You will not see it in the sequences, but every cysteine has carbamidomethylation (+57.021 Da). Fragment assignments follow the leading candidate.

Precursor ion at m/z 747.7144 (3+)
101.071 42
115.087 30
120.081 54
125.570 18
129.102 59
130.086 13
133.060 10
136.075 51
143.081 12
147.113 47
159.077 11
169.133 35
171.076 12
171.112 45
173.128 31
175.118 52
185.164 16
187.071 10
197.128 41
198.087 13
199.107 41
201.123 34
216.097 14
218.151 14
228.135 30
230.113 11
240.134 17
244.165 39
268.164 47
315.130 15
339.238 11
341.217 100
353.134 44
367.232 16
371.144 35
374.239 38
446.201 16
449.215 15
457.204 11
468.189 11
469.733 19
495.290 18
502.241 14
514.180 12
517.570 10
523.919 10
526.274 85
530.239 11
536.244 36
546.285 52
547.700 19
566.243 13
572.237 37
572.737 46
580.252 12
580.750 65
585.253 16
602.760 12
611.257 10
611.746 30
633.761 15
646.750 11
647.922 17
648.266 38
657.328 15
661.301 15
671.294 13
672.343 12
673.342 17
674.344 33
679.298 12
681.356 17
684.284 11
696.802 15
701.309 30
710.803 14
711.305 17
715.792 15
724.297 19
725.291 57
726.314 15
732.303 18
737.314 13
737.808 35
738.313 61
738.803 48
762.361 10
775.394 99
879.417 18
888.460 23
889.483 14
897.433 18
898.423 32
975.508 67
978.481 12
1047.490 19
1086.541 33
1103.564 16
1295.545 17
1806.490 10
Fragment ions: no ion series assigned
Call: no reliable match

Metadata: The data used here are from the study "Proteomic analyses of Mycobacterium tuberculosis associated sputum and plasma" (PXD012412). Species listed for the study: Mycobacterium tuberculosis and Homo sapiens. Sample details: material: blood plasma; extract: FASP tryptic digest. Cleavage enzyme: trypsin. Acquisition: HCD on Q Exactive.